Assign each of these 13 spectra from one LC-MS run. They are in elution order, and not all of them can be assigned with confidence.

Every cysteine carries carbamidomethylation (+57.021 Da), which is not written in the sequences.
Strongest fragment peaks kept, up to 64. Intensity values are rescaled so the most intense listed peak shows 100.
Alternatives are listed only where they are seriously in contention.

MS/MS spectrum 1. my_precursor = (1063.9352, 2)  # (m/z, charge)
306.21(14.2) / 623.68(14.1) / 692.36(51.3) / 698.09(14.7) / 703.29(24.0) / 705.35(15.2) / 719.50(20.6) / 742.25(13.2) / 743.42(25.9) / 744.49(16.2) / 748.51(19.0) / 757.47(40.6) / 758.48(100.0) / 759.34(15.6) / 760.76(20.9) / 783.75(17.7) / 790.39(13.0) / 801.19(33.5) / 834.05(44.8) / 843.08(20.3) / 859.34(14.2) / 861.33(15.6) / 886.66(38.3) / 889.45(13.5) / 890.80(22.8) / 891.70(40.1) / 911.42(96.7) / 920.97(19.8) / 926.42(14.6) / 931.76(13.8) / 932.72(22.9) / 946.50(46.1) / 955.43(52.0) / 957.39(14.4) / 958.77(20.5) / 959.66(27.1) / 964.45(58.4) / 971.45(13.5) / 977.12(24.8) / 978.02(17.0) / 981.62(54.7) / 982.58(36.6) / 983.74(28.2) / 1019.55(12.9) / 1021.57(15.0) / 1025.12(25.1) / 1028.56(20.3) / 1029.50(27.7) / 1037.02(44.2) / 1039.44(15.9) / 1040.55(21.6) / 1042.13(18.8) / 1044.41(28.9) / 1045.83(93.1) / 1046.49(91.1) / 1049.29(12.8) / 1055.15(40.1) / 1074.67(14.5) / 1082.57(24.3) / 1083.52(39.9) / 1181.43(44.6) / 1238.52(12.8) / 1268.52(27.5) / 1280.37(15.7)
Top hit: SSTGQSSSHGQHGSGSSQSSSY (0.99)
Monoisotopic mass: 2125.8533 Da | Precursor mass error: +1.2 ppm | Bond coverage: 10 of 21 | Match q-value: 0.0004 | Species: Homo sapiens | Specificity: one end was not made by the enzyme | Order not fixed by the main ion series: G4-Q5, G10-Q11, S14-S19, S20-Y22
Ions assigned: 703.29 [y14^2], 705.35 [b8-17], 790.39 [y16^2], 834.05 [y17^2], 859.34 [b9], 886.66 [b19^2], 889.45 [y9], 926.42 [y19^2], 946.50 [y10], 977.12 [y20^2], 1044.41 [b11], 1055.15 [precursor-18^2], 1083.52 [y11], 1181.43 [b12], 1238.52 [b13], 1268.52 [y13]

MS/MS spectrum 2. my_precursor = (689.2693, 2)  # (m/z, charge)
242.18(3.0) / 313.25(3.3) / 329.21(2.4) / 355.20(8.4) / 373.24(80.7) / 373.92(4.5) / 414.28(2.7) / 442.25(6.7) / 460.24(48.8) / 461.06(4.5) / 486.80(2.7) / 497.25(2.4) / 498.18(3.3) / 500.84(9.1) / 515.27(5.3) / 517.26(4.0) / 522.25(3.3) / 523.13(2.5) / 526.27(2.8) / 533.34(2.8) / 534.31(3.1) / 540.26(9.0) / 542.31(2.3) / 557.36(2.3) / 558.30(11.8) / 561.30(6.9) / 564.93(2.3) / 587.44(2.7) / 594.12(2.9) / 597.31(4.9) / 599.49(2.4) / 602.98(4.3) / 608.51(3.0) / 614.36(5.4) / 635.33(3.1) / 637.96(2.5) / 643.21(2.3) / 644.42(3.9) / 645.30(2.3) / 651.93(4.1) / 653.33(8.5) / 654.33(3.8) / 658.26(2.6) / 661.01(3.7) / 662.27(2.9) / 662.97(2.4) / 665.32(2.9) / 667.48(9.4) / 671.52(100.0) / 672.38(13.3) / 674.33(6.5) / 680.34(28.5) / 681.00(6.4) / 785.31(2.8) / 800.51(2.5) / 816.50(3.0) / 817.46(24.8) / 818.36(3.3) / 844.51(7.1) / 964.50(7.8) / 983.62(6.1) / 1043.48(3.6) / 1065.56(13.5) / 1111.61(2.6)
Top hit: GGGYGGGSSGGGSSGGGY (0.35)
Ions assigned: 662.27 [b9-18], 785.31 [y10], 1043.48 [y14]

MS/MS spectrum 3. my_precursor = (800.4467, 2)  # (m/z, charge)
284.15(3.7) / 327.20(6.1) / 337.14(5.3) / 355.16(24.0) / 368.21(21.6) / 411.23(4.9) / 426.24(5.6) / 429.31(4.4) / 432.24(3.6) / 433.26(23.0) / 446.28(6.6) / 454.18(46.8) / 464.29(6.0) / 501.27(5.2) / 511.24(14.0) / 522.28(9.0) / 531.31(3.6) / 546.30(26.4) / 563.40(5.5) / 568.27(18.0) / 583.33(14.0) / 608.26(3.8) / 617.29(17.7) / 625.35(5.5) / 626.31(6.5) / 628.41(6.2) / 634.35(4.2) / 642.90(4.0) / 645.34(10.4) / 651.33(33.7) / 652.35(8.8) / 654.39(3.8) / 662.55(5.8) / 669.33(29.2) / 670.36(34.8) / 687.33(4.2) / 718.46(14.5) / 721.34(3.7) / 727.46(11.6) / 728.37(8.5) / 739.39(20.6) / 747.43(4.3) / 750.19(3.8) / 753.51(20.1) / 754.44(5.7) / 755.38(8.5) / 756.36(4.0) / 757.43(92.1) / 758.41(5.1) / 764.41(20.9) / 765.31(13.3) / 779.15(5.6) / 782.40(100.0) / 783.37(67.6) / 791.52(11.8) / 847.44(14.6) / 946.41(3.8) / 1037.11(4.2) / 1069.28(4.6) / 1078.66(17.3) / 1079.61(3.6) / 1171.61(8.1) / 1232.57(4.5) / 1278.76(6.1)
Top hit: AHLAEPLDPVQPGKK (0.70)
Ions assigned: 411.23 [y4-18], 429.31 [y4], 522.28 [b5], 727.46 [b14^2], 753.51 [y7], 754.44 [y7 13C], 791.52 [precursor-18^2], 847.44 [b8], 1078.66 [y10], 1079.61 [y10 13C], 1171.61 [b11], 1278.76 [y12]

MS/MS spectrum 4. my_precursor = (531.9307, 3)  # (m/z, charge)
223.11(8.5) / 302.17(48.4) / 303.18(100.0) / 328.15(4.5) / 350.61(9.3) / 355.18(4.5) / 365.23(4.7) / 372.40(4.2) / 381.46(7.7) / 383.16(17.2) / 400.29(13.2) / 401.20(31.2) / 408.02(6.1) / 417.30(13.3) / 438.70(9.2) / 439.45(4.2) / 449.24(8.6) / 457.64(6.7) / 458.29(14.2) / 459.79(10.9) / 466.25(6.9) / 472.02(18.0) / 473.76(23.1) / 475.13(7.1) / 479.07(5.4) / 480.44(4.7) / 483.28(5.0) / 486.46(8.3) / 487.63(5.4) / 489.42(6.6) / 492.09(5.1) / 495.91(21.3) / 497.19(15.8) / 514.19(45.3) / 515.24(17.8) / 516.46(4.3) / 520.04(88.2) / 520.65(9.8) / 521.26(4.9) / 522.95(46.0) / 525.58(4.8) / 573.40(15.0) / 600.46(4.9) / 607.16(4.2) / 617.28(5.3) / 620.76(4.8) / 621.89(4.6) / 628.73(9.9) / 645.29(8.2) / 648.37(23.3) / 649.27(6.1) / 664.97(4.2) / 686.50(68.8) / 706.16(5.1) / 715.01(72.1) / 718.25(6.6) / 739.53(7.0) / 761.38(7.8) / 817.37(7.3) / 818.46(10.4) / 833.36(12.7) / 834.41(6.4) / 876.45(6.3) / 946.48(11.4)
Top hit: KGQESSTDIKAPEGF (0.99)
Monoisotopic mass: 1592.7682 Da | Precursor mass error: +1.3 ppm | Bond coverage: 7 of 14 | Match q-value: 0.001 | Species: Homo sapiens | Specificity: one end was not made by the enzyme | Order not fixed by the main ion series: K1-S6, K10-A11, P12-E13
Ions assigned: 223.11 [y2], 381.46 [y7^2], 417.30 [b8^2], 438.70 [y8^2], 449.24 [y4], 458.29 [b13^3], 473.76 [b9^2], 489.42 [y9^2], 573.40 [b11^2], 617.28 [b6], 648.37 [y6], 649.27 [y6 13C], 686.50 [b13^2], 715.01 [b14^2], 761.38 [y7], 833.36 [b8], 834.41 [b8 13C], 876.45 [y8], 946.48 [b9]

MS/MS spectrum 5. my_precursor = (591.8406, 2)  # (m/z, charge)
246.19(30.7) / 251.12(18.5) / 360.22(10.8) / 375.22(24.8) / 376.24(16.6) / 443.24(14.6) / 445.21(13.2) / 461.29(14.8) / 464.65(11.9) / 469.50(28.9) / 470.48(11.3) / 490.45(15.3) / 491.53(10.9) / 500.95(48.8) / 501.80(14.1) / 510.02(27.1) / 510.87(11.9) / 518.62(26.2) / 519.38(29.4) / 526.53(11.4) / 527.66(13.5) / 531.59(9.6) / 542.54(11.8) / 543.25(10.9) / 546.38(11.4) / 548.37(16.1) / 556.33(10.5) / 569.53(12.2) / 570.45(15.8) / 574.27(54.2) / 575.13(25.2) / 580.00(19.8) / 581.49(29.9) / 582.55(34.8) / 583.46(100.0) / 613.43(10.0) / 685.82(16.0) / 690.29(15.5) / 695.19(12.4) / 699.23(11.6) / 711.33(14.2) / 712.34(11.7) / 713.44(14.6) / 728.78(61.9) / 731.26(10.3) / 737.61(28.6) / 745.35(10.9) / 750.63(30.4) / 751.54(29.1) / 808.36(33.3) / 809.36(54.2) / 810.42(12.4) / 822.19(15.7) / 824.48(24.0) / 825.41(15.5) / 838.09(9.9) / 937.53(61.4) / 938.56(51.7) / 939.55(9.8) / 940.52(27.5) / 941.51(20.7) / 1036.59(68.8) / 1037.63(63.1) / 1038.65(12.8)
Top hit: NKPIEEIIVQ (0.99)
Monoisotopic mass: 1181.6656 Da | Precursor mass error: +0.9 ppm | Bond coverage: 5 of 9 | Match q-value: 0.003 | Species: Homo sapiens | Specificity: one end was not made by the enzyme | Order not fixed by the main ion series: N1-K2, P3-E6
Ions assigned: 246.19 [y2], 582.55 [precursor-18^2], 711.33 [b6], 824.48 [b7], 825.41 [b7 13C], 937.53 [b8], 940.52 [y8], 941.51 [y8 13C], 1036.59 [b9]

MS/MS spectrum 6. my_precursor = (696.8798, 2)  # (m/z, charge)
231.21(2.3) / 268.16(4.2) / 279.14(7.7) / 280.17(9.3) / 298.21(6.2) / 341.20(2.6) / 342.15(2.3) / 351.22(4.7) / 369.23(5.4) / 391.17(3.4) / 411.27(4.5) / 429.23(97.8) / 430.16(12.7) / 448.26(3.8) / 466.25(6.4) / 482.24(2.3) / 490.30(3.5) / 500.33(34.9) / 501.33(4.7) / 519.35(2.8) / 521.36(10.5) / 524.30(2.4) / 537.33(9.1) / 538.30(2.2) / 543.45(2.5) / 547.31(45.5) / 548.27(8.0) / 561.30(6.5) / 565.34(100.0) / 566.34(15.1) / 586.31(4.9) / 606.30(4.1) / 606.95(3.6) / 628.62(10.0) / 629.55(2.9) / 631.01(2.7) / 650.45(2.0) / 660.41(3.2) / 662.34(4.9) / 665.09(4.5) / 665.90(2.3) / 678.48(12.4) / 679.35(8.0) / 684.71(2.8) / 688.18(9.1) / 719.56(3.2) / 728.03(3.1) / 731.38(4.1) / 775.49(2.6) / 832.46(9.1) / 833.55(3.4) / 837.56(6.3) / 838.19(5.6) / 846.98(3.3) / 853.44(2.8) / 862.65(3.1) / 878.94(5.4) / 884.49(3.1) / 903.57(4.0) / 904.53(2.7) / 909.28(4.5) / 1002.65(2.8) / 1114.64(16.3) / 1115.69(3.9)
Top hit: NFEVKITPGKPY (0.90)
Monoisotopic mass: 1391.7449 Da | Precursor mass error: +0.1 ppm | Bond coverage: 6 of 11 | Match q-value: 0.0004 | Specificity: one end was not made by the enzyme | Order not fixed by the main ion series: N1-E3, P8-K10, P11-Y12
Ions assigned: 279.14 [y2], 391.17 [b3], 490.30 [b4], 561.30 [y5], 662.34 [y6], 688.18 [precursor-18^2], 731.38 [b6], 775.49 [y7], 832.46 [b7], 833.55 [b7 13C], 903.57 [y8], 904.53 [y8 13C], 1002.65 [y9], 1114.64 [b10], 1115.69 [b10 13C]

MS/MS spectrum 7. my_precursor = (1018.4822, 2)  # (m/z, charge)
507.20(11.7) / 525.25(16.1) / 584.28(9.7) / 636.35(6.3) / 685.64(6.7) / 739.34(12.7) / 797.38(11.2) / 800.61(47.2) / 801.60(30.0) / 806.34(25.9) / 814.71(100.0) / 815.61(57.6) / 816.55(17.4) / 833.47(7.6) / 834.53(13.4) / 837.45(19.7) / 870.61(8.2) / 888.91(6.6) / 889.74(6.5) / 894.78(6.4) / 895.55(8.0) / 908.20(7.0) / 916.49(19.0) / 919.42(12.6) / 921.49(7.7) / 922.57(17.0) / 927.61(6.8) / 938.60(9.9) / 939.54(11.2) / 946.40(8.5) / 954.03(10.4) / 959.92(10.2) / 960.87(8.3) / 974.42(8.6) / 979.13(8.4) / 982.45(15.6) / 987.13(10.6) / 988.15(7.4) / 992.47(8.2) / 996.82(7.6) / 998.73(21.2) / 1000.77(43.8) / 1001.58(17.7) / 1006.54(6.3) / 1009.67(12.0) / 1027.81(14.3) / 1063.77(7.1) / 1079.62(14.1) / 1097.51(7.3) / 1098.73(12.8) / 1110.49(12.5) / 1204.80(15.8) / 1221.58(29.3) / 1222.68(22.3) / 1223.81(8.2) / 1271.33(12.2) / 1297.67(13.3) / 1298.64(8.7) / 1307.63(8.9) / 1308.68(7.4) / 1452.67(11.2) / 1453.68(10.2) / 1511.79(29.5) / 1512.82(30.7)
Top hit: TQPASVSGSPGQSITISCTGT (0.90)
Monoisotopic mass: 2034.9528 Da | Precursor mass error: -1.4 ppm | Bond coverage: 5 of 20 | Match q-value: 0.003 | Specificity: one end was not made by the enzyme | Order not fixed by the main ion series: T1-V6, S7-S9, P10-Q12, S13-I14, T15-I16, S17-T21
Ions assigned: 507.20 [y5-18], 525.25 [y5], 584.28 [b6], 739.34 [y7], 797.38 [b9-18], 895.55 [b10-17], 921.49 [y9-18], 939.54 [y9], 1009.67 [precursor-18^2], 1079.62 [b12-18], 1097.51 [b12], 1221.58 [y12], 1222.68 [y12 13C], 1297.67 [b14], 1298.64 [b14 13C], 1452.67 [y15], 1453.68 [y15 13C], 1511.79 [b16], 1512.82 [b16 13C]

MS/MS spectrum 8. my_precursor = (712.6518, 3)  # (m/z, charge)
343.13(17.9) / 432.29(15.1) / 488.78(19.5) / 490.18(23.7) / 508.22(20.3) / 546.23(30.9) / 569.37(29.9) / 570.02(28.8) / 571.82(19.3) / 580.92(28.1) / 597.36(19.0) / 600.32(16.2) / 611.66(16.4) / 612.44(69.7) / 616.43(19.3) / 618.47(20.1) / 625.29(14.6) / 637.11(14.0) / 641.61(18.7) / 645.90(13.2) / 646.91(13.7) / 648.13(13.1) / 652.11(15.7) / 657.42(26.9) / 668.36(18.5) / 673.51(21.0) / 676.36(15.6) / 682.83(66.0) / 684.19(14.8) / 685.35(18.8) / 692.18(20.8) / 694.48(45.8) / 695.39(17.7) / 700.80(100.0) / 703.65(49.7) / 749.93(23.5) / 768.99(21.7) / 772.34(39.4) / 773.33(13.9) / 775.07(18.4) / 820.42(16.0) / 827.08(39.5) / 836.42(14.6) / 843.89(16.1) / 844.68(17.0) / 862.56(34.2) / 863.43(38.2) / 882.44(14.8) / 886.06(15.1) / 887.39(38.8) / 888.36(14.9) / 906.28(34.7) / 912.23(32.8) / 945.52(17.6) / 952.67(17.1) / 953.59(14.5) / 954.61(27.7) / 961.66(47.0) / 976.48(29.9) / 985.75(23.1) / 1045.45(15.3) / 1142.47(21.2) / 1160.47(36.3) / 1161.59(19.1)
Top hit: ITDKCNMIN(deam)GTDGDSFHPL (0.99)
Monoisotopic mass: 2134.9300 Da | Precursor mass error: +1.7 ppm | Bond coverage: 9 of 18 | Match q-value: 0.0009 | Species: Homo sapiens | Order not fixed by the main ion series: I1-T2, D3-M7, G10-T11, G13-D14, S15-F16, P18-L19
Ions assigned: 432.29 [b7^2], 488.78 [b8^2], 546.23 [b9^2], 580.92 [y11^2], 600.32 [y5], 616.43 [b11-18^2], 625.29 [b11^2], 682.83 [b12^2], 768.99 [b14^2], 772.34 [y7], 773.33 [y7 13C], 863.43 [b7], 886.06 [b16^2], 887.39 [y8], 888.36 [y8 13C], 945.52 [b17-18^2], 954.61 [b17^2], 961.66 [y17^2], 976.48 [b8], 1045.45 [y10], 1160.47 [y11], 1161.59 [y11 13C]

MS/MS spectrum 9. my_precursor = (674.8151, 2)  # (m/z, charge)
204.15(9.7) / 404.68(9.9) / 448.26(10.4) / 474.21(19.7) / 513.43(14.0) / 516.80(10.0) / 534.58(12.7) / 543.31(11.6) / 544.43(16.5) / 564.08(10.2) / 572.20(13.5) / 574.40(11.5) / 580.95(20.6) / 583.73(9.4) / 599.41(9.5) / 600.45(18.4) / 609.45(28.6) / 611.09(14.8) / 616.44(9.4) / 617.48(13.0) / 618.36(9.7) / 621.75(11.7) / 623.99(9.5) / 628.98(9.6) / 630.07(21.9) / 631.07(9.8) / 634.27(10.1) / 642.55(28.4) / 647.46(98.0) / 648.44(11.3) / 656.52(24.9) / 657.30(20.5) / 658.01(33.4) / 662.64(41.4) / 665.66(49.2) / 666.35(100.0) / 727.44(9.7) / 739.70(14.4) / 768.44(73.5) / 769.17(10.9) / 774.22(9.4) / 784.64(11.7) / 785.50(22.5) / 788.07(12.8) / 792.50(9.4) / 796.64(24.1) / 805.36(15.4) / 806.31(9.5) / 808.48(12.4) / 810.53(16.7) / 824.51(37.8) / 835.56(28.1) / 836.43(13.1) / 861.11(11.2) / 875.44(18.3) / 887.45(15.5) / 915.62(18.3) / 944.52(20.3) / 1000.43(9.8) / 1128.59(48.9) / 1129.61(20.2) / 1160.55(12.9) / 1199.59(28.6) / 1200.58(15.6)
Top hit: VMQDPSM(ox)NLQGL (0.55)
Ions assigned: 474.21 [b4], 543.31 [a5], 544.43 [y5], 658.01 [b6], 665.66 [precursor-18^2], 805.36 [b7], 806.31 [b7 13C], 875.44 [y8], 1160.55 [b10], 1199.59 [b11-18], 1200.58 [b11-18 13C]

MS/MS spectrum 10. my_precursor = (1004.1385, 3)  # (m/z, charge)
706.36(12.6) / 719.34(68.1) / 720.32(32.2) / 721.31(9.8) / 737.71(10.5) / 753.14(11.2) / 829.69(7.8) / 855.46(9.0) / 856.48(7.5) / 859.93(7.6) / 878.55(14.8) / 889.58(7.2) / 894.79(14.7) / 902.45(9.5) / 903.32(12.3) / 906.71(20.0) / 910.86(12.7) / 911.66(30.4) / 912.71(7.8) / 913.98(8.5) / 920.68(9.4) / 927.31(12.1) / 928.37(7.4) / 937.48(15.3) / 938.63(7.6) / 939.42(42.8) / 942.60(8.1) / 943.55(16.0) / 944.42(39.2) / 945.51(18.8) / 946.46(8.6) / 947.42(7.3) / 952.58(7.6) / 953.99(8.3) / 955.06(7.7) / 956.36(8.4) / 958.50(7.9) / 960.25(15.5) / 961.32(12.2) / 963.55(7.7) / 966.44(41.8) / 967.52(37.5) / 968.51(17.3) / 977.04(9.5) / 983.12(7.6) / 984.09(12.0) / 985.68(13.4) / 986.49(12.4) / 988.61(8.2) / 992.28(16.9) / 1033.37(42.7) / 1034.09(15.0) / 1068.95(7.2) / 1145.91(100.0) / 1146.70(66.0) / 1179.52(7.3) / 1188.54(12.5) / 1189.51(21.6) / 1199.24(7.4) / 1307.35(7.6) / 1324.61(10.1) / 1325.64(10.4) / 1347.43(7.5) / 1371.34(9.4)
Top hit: HQSPGQAPYPGPQQPSYPFPQPPQQSY picked at isotope +2 (0.50); else HQSPGQAPYPGPQ(deam)QPSYPFPQPPQQSY picked at isotope +1 (0.20); else HQSPGQAPYPGPQQ(deam)PSYPFPQPPQQSY picked at isotope +1 (0.15)
Deamidation and a 13C precursor both add about 1 Da.
Species: Homo sapiens
Ions assigned, taking the likeliest candidate: 706.36 [b7], 719.34 [y6], 720.32 [y6 13C], 910.86 [b17^2], 944.42 [y8], 945.51 [y8 13C], 966.44 [b9], 1033.37 [b19^2], 1145.91 [b21^2], 1188.54 [y10]

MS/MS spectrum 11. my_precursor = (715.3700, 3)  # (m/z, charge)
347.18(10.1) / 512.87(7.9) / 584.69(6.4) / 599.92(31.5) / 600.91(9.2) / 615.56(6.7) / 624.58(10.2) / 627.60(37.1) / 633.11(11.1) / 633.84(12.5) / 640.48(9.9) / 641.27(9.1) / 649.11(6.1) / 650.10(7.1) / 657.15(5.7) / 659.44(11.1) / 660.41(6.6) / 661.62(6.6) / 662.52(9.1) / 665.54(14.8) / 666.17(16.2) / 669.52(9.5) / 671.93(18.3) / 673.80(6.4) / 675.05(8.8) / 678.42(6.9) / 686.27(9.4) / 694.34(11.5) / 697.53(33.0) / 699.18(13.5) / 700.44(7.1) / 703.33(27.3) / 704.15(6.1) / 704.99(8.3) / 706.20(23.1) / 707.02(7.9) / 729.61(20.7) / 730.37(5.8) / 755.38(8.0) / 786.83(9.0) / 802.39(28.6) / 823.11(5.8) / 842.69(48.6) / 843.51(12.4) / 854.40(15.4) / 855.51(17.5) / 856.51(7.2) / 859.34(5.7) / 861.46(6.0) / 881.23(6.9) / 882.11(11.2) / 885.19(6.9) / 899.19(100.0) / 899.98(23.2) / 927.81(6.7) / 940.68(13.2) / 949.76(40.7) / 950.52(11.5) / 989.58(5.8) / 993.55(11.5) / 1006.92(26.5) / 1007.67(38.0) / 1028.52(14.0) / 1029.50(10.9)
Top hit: HLIDYLVTSDGKDPEITNL picked at isotope +1 (0.90)
Monoisotopic mass: 2142.0845 Da | Bond coverage: 8 of 18 | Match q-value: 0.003 | Species: Homo sapiens | Order not fixed by the main ion series: H1-L6, T8-K12, P14-E15
Ions assigned: 347.18 [y3], 599.92 [b16^3], 671.93 [b12^2], 686.27 [y6], 729.61 [b13^2], 755.38 [b6], 842.69 [b15^2], 854.40 [b7], 899.19 [b16^2], 940.68 [b17-18^2], 949.76 [b17^2], 1006.92 [b18^2]

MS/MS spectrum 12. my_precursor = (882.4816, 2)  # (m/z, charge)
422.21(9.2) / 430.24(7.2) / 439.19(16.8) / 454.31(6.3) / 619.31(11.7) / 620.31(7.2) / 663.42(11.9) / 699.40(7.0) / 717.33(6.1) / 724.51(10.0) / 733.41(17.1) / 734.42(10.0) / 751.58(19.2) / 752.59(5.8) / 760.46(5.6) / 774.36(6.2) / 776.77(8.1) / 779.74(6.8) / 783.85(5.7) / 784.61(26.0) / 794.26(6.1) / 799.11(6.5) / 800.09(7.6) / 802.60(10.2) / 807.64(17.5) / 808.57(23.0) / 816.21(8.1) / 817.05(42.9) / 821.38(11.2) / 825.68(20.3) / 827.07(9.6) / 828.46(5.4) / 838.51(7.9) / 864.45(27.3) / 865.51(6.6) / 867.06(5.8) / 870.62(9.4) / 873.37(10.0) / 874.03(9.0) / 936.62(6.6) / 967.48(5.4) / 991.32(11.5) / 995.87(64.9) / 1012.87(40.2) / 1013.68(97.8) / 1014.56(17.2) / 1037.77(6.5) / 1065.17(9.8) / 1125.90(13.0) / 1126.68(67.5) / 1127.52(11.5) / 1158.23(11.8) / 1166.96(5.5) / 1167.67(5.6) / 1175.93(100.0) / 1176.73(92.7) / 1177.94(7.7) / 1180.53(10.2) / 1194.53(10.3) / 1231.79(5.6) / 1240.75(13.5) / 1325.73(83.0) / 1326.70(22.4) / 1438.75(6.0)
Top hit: NPNLPPETVDSLKNIL (0.90)
Monoisotopic mass: 1762.9465 Da | Precursor mass error: +1.2 ppm | Bond coverage: 5 of 15 | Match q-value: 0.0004 | Species: Homo sapiens | Specificity: one end was not made by the enzyme | Order not fixed by the main ion series: P2-N3, P5-V9, D10-I15
Ions assigned: 422.21 [b4-17], 439.19 [b4], 663.42 [y12^2], 784.61 [y7-18], 802.60 [y7], 817.05 [b15^2], 825.68 [y15^2], 873.37 [precursor-18^2], 1325.73 [y12], 1326.70 [y12 13C], 1438.75 [y13]

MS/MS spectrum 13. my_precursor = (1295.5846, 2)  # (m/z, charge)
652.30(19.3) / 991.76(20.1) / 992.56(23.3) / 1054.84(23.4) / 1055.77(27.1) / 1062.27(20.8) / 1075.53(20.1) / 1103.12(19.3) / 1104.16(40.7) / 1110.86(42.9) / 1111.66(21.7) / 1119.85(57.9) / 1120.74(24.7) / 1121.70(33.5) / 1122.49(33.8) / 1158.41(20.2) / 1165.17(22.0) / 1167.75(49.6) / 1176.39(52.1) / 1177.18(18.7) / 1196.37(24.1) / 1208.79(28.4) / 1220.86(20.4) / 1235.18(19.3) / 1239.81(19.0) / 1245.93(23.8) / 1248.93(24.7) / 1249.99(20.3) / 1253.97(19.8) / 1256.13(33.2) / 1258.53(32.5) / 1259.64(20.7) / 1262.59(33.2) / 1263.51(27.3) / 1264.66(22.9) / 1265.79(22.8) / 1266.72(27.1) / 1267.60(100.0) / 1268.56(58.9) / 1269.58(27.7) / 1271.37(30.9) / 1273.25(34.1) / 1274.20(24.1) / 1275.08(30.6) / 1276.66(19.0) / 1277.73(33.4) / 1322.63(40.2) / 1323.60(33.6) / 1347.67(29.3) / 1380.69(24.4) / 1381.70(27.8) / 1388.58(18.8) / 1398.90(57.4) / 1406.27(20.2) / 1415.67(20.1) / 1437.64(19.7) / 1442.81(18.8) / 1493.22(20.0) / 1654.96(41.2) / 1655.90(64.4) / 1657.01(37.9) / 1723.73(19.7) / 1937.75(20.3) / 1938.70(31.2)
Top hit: TALASAVDAM(ox)DFIN(deam)DATDVNDALGY (0.40); else TALASAVDAM(ox)DFINDATDVNDALGY picked at isotope +1 (0.10)
Deamidation and a 13C precursor both add about 1 Da.
Ions assigned, taking the likeliest candidate: 652.30 [y6], 1062.27 [b11], 1268.56 [y12], 1269.58 [y12 13C], 1322.63 [b13], 1323.60 [b13 13C], 1381.70 [y13], 1437.64 [b14], 1938.70 [b19]

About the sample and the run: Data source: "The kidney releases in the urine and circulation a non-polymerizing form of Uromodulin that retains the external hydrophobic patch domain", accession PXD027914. In terms of species, the sample is from Homo sapiens. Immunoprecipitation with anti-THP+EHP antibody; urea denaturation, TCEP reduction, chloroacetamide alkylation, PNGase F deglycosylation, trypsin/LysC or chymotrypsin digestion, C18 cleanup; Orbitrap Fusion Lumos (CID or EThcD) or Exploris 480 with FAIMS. The sample: method: Orbitrap Fusion Lumos, chymotrypsin digest, CID. Enzyme used for proteolysis: chymotrypsin. Tandem mass spectra were obtained by CID. Fragment m/z values are accurate only to about 0.5.